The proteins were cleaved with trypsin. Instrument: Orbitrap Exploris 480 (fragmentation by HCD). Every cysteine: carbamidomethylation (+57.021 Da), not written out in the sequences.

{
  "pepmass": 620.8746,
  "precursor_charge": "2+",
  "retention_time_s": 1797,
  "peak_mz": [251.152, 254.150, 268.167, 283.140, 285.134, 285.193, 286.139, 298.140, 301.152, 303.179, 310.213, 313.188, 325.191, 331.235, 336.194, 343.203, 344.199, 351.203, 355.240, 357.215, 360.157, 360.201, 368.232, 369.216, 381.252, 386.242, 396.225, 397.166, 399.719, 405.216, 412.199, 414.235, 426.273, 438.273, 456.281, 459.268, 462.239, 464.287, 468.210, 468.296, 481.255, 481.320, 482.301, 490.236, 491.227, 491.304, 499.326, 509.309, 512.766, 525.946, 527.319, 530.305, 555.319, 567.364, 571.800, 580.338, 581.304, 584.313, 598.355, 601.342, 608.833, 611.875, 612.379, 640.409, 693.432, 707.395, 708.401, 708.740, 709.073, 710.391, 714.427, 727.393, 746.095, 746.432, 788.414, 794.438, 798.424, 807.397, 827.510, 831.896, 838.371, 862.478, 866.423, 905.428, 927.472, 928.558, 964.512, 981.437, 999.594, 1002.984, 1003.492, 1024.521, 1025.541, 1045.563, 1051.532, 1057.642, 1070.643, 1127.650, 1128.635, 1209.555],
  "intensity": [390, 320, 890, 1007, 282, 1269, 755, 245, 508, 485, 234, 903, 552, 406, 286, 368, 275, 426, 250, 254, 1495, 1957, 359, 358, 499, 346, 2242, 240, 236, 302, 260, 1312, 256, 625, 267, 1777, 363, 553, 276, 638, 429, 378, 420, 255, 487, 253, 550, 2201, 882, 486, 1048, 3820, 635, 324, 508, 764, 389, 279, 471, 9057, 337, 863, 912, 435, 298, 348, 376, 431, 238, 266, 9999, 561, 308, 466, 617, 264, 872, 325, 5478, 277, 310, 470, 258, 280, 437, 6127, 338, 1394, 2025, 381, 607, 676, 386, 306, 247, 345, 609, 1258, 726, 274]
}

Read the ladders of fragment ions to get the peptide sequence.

Neutral precursor mass: 1239.735 Da, from m/z 620.8746 at charge 2+.

y series, C-terminal end first, starting from the mass of water plus a proton (19.018):
y2 303.179: +284.161 = a gap that may be Q + R (this step gives no order)
y3 360.201: +57.022 = G
y4 459.268: +99.067 = V
y5 530.305: +71.037 = A
y6 601.342: +71.037 = A
y7 714.427: +113.085 = L/I
y8 827.510: +113.083 = L/I
y9 928.558: +101.048 = T
y10 999.594: +71.036 = A
y11 1070.643: +71.049 = A
y12 1127.650: +57.007 = G
Final y -> MH+: 113.09 = L/I

Reading the b ions from the N-terminus, with a proton (1.007) as the start:
b ion 313.188: +312.181 = an open gap
b ion 414.235: +101.047 = T
b ion 527.319: +113.084 = L/I
b ion 640.409: +113.090 = L/I

So far the sequence reads LGAATLLAAVG[284.161], with masses in place of the unread parts. L stands for leucine or isoleucine, which have the same mass.

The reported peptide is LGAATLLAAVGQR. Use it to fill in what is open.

Gap 284.161 -> QR (284.160)
Its calculated mass is 1239.730 Da, and the precursor gives 1239.735.

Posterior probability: 99%
Peak annotations: a4+ at 285.193, internal GAAT at 301.152, y2+ at 303.179, b4+ at 313.188, internal AATL at 357.215, y3+ at 360.201, a5+ at 386.242, b5-H2O+ at 396.225, b5+ at 414.235, y4+ at 459.268, a6+ at 499.326, b6-H2O+ at 509.309, b6+ at 527.319, y5+ at 530.305, y6-NH3+ at 584.313, y6+ at 601.342, parent-H2O++ at 611.875, parent-H2O++ M+1 at 612.379, b7+ at 640.409, b8-H2O+ at 693.432, y7+ at 714.427, y8+ at 827.510, y9+ at 928.558, y10+ at 999.594, y11+ at 1070.643, y12+ at 1127.650